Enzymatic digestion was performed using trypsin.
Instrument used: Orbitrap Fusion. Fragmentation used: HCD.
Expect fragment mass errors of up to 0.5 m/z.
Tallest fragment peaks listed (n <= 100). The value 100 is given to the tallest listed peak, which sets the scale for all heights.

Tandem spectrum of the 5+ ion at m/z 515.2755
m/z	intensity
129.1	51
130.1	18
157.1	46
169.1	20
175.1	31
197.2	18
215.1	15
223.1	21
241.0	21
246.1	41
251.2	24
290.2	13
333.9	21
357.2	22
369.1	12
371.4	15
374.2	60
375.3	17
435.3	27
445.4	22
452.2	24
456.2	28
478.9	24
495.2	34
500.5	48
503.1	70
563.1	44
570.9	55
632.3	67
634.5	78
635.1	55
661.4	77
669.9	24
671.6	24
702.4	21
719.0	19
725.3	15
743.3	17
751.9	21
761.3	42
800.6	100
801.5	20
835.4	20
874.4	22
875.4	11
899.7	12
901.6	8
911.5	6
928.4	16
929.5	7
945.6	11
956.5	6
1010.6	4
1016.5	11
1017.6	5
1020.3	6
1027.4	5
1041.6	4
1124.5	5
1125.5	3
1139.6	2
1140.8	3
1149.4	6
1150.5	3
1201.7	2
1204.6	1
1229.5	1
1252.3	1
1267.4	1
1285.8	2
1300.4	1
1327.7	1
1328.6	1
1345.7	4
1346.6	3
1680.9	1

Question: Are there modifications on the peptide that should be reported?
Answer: None to report.

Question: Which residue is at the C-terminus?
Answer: It is arginine (R).

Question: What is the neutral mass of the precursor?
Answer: 2571.341 Da, i.e. (m/z − 1.00728) × 5.

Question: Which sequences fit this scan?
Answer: HLSNLPSSHPVVHQQPARSEVPR [secure, 99%]

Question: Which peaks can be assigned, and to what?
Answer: y14++ 800.6, b12++ 635.1, y4+ 500.5, y1-H2O+ 157.1, y1+ 175.1, y8++ 456.2, b4-NH3+ 435.3, b4+ 452.2, b2+ 251.2, y12++ 702.4, a2+ 223.1, y13++ 751.9, y6+ or y13-H2O++ 743.3, y3+ 371.4, a9+ 945.6, y8+ 911.5

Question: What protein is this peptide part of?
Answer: APC membrane recruitment protein 2 (Amer2, Q8CCJ4), residues 615 to 637.